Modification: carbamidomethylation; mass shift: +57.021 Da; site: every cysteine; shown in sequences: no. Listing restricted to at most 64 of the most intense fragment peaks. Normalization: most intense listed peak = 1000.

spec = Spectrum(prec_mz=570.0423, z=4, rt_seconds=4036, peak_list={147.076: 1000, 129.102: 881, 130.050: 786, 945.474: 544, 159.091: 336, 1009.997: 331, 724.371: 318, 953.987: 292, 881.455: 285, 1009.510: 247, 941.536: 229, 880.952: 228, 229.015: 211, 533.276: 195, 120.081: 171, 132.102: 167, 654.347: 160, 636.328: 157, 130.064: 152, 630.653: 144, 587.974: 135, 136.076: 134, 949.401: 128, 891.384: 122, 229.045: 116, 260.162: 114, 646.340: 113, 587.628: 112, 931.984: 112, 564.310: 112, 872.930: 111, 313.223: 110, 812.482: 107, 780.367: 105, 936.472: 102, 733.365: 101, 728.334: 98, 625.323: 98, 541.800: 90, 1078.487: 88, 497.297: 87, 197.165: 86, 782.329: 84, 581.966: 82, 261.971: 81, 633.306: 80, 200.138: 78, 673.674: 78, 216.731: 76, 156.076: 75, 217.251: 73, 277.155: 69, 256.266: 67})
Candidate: KAIKELEEWYARQDEQLQ (confidence 99%)
Elemental formula: C101H157N27O33
Calculated mass: 2276.1437 Da
Precursor mass error: -1.6 ppm
Share of listed intensity explained: 46%
Protein: Clathrin light chain A (CLTA, P09496)
Taxon: Homo sapiens
Order not fixed by the main ion series: K1-A2, K4-E7, Y10-D14
What each peak is: 130.050 -> y1-NH3; 136.076 -> Imm-Y; 147.076 -> y1; 159.091 -> Imm-W; 200.138 -> b2; 260.162 -> y2; 313.223 -> b3; 564.310 -> b9²⁺; 587.628 -> b14³⁺; 630.653 -> b15³⁺; 812.482 -> b7; 880.952 -> b14²⁺; 881.455 -> b14²⁺ 13C; 936.472 -> b15-H2O²⁺; 941.536 -> b8; 945.474 -> b15²⁺; 1009.510 -> b16²⁺

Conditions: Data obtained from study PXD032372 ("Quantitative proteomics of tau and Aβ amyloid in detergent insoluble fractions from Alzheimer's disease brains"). The sample under study is from Homo sapiens. For digestion, Lys-N was used. The spectra come from Orbitrap Eclipse, and fragmentation was by HCD.